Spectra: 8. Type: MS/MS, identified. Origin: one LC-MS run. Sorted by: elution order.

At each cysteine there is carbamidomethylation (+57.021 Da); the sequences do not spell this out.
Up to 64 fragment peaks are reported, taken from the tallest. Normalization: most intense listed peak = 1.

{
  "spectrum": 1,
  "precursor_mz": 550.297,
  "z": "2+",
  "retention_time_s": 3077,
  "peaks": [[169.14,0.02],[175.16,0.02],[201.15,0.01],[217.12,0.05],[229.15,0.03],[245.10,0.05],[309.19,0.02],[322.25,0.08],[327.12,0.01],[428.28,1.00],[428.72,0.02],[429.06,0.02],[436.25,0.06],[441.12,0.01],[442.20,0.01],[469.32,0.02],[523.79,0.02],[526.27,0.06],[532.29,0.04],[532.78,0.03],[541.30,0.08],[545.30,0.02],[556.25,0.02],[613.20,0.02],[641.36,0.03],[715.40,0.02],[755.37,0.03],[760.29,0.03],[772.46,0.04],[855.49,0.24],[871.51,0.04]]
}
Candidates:
#1 IMPGGVSSPVR (good)
Backbone bonds with an ion: 2 of 10 | Species: Prymnesium parvum | Measured neutral mass: 1098.579 Da
Fragment matches: y9++ = 428.28 | y9 = 855.49 | precursor-H2O++ = 541.30 | b2 = 245.10 | a2 = 217.12 | y1 = 175.16

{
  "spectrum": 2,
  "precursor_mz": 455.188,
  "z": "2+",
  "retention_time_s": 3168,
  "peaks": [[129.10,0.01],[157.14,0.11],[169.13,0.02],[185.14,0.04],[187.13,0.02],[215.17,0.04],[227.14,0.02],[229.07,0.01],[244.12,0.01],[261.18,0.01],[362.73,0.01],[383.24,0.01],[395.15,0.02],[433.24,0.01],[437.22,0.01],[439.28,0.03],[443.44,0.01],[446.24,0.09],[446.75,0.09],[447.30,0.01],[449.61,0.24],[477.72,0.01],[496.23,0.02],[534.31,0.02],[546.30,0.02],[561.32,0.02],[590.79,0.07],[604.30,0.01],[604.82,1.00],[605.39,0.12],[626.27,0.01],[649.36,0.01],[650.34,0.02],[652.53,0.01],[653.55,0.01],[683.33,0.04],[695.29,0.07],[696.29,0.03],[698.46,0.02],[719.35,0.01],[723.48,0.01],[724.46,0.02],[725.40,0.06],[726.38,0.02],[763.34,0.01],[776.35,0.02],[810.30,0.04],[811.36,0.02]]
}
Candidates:
#1 VDYHFGGD (good)
Backbone bonds with an ion: 2 of 7 | Species: Prymnesium parvum | Measured neutral mass: 908.361 Da
Fragment matches: precursor-H2O++ = 446.24 | y6 = 695.29 | b2 = 215.17 | y7 = 810.30 | y6 M+1 = 696.29 | y7 M+1 = 811.36

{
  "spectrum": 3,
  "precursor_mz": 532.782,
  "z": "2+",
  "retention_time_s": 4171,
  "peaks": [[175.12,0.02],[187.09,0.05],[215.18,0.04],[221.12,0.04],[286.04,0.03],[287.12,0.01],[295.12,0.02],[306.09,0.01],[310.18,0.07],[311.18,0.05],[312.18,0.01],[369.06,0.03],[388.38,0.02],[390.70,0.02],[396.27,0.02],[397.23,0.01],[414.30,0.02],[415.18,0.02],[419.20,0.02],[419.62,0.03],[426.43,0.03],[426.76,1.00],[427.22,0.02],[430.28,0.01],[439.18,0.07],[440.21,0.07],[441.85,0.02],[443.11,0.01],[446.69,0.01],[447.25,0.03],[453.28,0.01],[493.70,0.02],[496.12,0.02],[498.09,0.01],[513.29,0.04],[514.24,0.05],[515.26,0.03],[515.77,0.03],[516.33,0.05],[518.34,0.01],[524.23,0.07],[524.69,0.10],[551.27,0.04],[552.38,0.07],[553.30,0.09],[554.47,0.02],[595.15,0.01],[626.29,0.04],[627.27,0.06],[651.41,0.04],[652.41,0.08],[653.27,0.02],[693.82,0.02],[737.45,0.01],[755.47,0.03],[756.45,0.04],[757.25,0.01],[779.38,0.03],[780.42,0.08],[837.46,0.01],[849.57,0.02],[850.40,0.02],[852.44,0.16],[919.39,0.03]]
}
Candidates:
#1 GDLQVLEYK (good)
Backbone bonds with an ion: 5 of 8 | Species: Prymnesium parvum | Measured neutral mass: 1063.549 Da
Fragment matches: precursor-NH3++ = 524.69 | y3 = 439.18 | y2 = 310.18 | y4 = 552.38 | y5 = 651.41 | b6 = 626.29 | b5 = 513.29 | b7 = 755.47 | b3 = 286.04 | y6 = 779.38 | b4 = 414.30 | b4-H2O = 396.27

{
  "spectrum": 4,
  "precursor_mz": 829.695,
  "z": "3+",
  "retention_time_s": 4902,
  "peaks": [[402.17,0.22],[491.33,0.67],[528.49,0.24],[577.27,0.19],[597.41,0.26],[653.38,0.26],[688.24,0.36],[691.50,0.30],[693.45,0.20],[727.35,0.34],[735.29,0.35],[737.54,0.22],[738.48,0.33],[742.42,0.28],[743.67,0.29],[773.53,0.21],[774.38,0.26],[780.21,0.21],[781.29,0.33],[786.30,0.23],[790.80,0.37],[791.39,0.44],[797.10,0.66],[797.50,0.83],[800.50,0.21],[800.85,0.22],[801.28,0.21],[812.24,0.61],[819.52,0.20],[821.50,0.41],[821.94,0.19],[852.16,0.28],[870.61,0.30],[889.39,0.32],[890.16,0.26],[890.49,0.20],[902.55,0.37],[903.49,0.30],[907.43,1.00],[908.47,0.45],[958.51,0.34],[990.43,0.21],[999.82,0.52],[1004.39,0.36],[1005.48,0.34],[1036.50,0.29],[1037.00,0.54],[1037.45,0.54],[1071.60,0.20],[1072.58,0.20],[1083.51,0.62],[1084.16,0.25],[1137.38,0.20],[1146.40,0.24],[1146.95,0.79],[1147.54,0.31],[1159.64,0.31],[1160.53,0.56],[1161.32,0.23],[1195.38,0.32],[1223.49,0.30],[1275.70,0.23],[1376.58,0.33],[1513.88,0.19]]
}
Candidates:
#1 VPGYFTDKVEEGEEGDEDWGTK (good)
Backbone bonds with an ion: 7 of 21 | Species: Prymnesium parvum | Measured neutral mass: 2486.063 Da
Fragment matches: y8 = 907.43 | y4 = 491.33 | b14++ or y14++ = 790.80 | y6 = 735.29 | y9 = 1036.50 | y20++ = 1146.40 | b7 = 780.21 | b15++ = 819.52

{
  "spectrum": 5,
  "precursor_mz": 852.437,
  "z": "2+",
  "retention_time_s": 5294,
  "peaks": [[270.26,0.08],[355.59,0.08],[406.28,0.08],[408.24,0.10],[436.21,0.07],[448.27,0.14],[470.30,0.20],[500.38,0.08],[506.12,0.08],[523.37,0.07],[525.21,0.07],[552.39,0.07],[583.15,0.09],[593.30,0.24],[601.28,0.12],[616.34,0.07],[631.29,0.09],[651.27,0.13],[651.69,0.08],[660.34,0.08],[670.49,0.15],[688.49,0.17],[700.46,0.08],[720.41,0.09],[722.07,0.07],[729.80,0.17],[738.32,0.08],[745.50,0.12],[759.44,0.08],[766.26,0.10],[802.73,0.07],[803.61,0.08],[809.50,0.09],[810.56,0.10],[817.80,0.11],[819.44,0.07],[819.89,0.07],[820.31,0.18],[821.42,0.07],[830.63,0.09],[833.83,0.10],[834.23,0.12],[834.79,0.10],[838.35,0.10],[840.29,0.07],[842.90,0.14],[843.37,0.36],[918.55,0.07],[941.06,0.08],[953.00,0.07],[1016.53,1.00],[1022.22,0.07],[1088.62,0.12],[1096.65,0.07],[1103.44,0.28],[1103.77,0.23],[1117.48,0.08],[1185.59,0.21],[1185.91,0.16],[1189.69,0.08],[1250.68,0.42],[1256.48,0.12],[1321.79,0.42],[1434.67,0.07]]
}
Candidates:
#1 TPAIAFSPCPSVSLTR (good)
Backbone bonds with an ion: 6 of 15 | Species: Prymnesium parvum | Measured neutral mass: 1702.859 Da
Fragment matches: y9 = 1016.53 | y12 = 1321.79 | y11 = 1250.68 | precursor-H2O++ = 843.37 | y10 = 1103.44 | b7 = 688.49 | b7-H2O = 670.49 | b6 = 601.28 | y7 = 759.44 | b3 = 270.26 | a7 = 660.34 | b5-H2O = 436.21 | y10++ = 552.39 | y13 = 1434.67

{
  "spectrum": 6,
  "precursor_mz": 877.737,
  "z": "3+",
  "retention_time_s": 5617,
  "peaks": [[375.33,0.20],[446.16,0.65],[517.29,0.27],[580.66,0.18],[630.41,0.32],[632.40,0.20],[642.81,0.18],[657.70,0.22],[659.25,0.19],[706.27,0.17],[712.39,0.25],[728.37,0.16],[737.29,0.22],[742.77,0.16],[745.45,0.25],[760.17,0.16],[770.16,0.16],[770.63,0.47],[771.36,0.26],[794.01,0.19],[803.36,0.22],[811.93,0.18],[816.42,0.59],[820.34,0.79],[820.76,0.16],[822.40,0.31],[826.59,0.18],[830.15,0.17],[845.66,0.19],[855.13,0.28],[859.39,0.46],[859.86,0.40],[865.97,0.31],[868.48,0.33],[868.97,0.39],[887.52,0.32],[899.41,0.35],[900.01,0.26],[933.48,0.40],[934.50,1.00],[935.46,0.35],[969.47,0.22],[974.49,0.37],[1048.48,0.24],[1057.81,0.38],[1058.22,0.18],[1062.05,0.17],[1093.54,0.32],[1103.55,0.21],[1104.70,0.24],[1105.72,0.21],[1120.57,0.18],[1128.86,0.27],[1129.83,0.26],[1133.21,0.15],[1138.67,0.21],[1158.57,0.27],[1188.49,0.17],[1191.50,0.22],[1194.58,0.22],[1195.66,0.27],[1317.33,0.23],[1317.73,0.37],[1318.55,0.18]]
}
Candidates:
#1 IGITNNCDWNEPATASAADIAAAER (good)
Backbone bonds with an ion: 11 of 24 | Species: Prymnesium parvum | Measured neutral mass: 2630.189 Da
Fragment matches: b15-H2O++ = 820.34 | y4 = 446.16 | y8 = 816.42 | b20++ = 1057.81 | y10 = 974.49 | b17-H2O++ = 899.41 | b21++ = 1093.54 | y6 = 630.41 | y9 = 887.52 | y5 = 517.29 | y7 = 745.45 | y14++ = 657.70 | y3 = 375.33 | b14++ = 794.01 | b10 = 1188.49 | y7-NH3 = 728.37

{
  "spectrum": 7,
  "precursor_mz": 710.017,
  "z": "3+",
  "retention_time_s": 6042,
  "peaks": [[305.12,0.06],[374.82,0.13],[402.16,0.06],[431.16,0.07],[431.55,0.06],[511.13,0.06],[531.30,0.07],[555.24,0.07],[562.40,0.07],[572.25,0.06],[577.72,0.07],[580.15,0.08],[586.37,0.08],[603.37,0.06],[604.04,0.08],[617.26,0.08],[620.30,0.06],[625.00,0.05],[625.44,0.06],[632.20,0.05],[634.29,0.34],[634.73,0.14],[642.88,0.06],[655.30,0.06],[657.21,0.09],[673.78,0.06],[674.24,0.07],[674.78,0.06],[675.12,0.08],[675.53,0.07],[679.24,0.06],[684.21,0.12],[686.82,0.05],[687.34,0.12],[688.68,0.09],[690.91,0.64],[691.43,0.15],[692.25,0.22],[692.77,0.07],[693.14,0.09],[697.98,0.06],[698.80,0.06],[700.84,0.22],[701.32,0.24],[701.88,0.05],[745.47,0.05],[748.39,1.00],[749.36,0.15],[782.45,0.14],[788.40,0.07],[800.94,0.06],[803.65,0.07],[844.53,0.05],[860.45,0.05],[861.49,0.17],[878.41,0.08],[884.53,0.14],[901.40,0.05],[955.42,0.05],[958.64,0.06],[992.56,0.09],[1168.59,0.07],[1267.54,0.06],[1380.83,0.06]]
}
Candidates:
#1 YYSSAVHAAAFVLPEFAER (firm)
Backbone bonds with an ion: 5 of 18 | Species: Prymnesium parvum | Measured neutral mass: 2127.029 Da
Fragment matches: y6 = 748.39 | b13++ = 690.91 | b12++ = 634.29 | y7 = 861.49 | y6 M+1 = 749.36 | y6++ = 374.82 | b11 = 1168.59 | b12 = 1267.54 | b13 = 1380.83 | b5 = 572.25 | y17++ = 901.40 | y7-NH3 = 844.53

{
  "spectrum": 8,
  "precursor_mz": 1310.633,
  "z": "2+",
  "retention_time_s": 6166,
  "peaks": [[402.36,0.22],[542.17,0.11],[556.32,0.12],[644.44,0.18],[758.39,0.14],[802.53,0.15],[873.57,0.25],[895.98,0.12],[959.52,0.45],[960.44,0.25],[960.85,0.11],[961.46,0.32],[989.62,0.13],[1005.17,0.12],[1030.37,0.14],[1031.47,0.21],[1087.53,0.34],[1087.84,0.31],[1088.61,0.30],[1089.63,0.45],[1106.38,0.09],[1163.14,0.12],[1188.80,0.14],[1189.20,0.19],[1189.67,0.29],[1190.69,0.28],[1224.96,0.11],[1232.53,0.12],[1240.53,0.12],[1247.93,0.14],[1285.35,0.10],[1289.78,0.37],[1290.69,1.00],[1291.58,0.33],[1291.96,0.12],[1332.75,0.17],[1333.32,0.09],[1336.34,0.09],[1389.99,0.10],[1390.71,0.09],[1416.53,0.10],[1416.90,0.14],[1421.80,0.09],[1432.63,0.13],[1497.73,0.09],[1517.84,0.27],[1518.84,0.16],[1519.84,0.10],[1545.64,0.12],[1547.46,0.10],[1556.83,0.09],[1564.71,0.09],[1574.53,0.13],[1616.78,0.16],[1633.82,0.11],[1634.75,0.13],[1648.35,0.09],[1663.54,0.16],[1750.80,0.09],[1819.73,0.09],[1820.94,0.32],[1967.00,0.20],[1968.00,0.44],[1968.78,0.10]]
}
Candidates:
#1 VAEELIFGEDEVTTGASNDLQQVR (good)
Backbone bonds with an ion: 11 of 23 | Species: Prymnesium parvum | Measured neutral mass: 2619.251 Da
Fragment matches: y8 = 959.52 | y12 = 1289.78 | y10 = 1087.53 | y14 = 1517.84 | y8 M+1 = 960.44 | y3 = 402.36 | y14 M+1 = 1518.84 | b7 = 802.53 | y11 = 1188.80 | y9 = 1030.37 | y6 = 758.39 | b13 = 1432.63 | b11 = 1232.53 | b5 = 542.17

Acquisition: Species sampled: Prymnesium parvum. Sample conditions: strain: 12B1; material: lyophilized cell pellet; extract: tryptic peptides (urea/SDS lysate). Cleavage enzyme: trypsin. Instrument used: Orbitrap Fusion. Fragmentation used: CID. Fragment tolerance: 0.5 m/z.